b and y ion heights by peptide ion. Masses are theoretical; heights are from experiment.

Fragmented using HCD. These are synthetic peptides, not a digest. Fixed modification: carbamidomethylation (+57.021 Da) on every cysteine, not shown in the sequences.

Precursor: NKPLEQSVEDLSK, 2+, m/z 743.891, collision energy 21
147.113	64	y1+
234.145	57	y2+
243.145	434	b2+
347.229	83	y3+
453.282	40	b4+
462.256	47	y4+
582.325	46	b5+
591.298	33	y5+
622.822	287	y11++
686.870	114	y12++
690.367	33	y6+
710.383	32	b6+
777.399	27	y7+
905.457	47	y8+
1034.500	64	y9+
1140.553	62	b10+
1244.637	999	y11+
1340.669	35	b12+

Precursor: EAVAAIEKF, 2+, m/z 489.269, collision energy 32
166.086	251	y1+
201.087	866	b2+
268.658	33	y4++
294.181	999	y2+
300.155	170	b3+
304.176	17	y5++
339.695	21	y6++
371.193	62	b4+
389.229	21	y7++
423.224	608	y3+
442.230	32	b5+
536.308	503	y4+
555.314	24	b6+
607.345	752	y5+
678.382	872	y6+
777.451	233	y7+
848.488	46	y8+

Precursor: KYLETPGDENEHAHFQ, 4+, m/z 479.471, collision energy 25
147.076	363	y1+
294.145	38	y2+
405.250	90	b3+
427.515	812	y11+++
461.197	27	y12+++
534.292	390	b4+
592.242	270	y10++
635.340	178	b5+
640.768	999	y11++

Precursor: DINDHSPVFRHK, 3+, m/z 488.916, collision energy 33
147.113	107	y1+
229.118	246	b2+
284.172	83	y2+
294.174	23	y4++
298.127	10	b5++
341.643	13	b6++
343.161	32	b3+
392.235	75	y6++
435.751	110	y7++
440.273	67	y3+
458.188	20	b4+
504.280	431	y8++
561.794	163	y9++
587.341	464	y4+
591.289	69	b10++
595.247	57	b5+
618.815	999	y10++
659.818	71	b11++
675.357	27	y11++
682.279	109	b6+
686.410	115	y5+
783.462	959	y6+
870.494	436	y7+
878.400	23	b8+
1007.553	32	y8+
1181.570	18	b10+

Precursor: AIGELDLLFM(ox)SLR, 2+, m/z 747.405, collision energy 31
175.119	213	y1+
185.128	600	b2+
242.150	301	b3+
288.203	66	y2+
371.193	516	b4+
375.235	237	y3+
448.257	41	y7++
484.277	84	b5+
522.270	239	y4+
562.313	54	y9++
599.304	251	b6+
669.339	999	y5+
712.388	220	b7+
782.423	761	y6+
825.472	61	b8+
895.507	526	y7+
1010.534	985	y8+
1123.618	640	y9+
1252.661	105	y10+
1309.682	914	y11+

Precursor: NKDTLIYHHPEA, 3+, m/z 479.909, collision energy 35
219.098	110	y2+
243.145	290	b2+
295.638	39	y5++
316.150	999	y3+
358.172	252	b3+
377.169	78	y6++
433.711	74	y7++
453.209	543	y4+
459.220	476	b4+
493.259	39	b8++
561.788	50	b9++
572.304	631	b5+
590.268	246	y5+
598.291	24	y10++
685.388	139	b6+
753.331	361	y6+
848.451	96	b7+
866.416	185	y7+
979.500	42	y8+
985.510	209	b8+
1080.547	40	y9+

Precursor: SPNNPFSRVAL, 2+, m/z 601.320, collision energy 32
132.102	60	y1+
185.092	136	b2+
203.139	63	y2+
299.135	76	b3+
302.207	6	y3+
395.235	91	y7++
413.178	185	b4+
450.720	75	b8++
452.256	9	y8++
458.309	49	y4+
500.254	54	b9++
510.231	9	b5+
535.773	43	b10++
545.341	113	y5+
557.804	70	y10++
657.299	7	b6+
692.409	142	y6+
789.462	999	y7+
900.432	27	b8+
903.505	250	y8+
999.501	24	b9+
1017.548	199	y9+
1070.538	20	b10+

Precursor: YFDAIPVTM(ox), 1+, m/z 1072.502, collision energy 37
166.053	241	y1+
267.101	999	y2+
311.139	143	b2+
366.169	59	y3+
426.166	662	b3+
463.222	320	y4+
497.203	63	b4+
576.306	6	y5+

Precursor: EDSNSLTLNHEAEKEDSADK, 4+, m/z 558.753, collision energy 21
147.113	24	y1+
245.077	54	b2+
332.109	6	b3+
332.643	6	y6++
396.690	5	y7++
458.204	71	y12+++
495.899	256	y13+++
496.730	27	y9++
523.578	18	b14+++
529.581	999	y14+++
533.184	14	b5+
535.236	11	y5+
567.276	605	y15+++
596.287	764	y16+++
629.781	15	y11++
634.301	207	y17+++
663.312	323	y18+++
686.802	34	y12++
695.966	17	b19+++
701.654	52	y19+++
743.344	37	y13++
793.868	96	y14++
850.410	9	y15++

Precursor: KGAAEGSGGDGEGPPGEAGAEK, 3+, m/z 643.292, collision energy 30
147.113	41	y1+
276.155	29	y2+
328.198	41	b4+
379.688	90	y8++
404.214	40	y4+
415.686	38	b10++
428.214	999	y9++
444.196	86	b11++
456.725	208	y10++
475.251	77	y5+
508.718	71	b12++
514.262	37	b6+
537.228	96	b13++
601.294	62	b7+
604.294	41	y6+
634.281	76	b15++
658.315	34	b8+
661.315	135	y7+
715.337	76	b9+
727.313	36	b17++
758.368	797	y8+
830.364	194	b10+
855.421	364	y9+
887.385	145	b11+
912.442	268	y10+
1016.428	310	b12+
1073.449	331	b13+

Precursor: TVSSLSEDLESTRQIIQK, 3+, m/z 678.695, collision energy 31
147.113	69	y1+
201.123	404	b2+
275.171	117	y2+
288.155	67	b3+
375.187	29	b4+
388.255	93	y3+
501.340	10	y4+
608.356	64	y10++
665.870	45	y11++
730.391	71	y12++
773.907	319	y13++
785.499	23	y6+
830.449	130	y14++
873.965	151	y15++
886.547	26	y7+
917.481	999	y16++
967.015	17	y17++
973.579	72	y8+
1102.621	62	y9+
1215.706	42	y10+
1330.733	32	y11+
1459.775	9	y12+
1546.807	8	y13+

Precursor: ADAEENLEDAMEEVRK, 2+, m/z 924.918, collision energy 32
147.113	44	y1+
187.071	279	b2+
258.108	420	b3+
303.214	198	y2+
387.151	252	b4+
402.282	250	y3+
516.194	149	b5+
531.325	238	y4+
610.303	22	y10++
630.237	133	b6+
660.367	261	y5+
667.324	88	y11++
731.846	84	y12++
743.321	170	b7+
791.408	293	y6+
796.367	69	y13++
831.886	210	y14++
862.445	568	y7+
872.363	44	b8+
889.399	39	y15++
977.472	619	y8+
987.390	29	b9+
1058.427	27	b10+
1106.515	999	y9+
1219.599	414	y10+
1333.642	467	y11+
1462.684	248	y12+
1662.764	24	y14+

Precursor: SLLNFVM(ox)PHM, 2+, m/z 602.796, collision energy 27
201.123	999	b2+
287.117	301	y2+
384.170	818	y3+
502.738	288	y8++
531.205	470	y4+
630.274	660	y5+
777.342	636	y6+
891.385	715	y7+
1004.469	629	y8+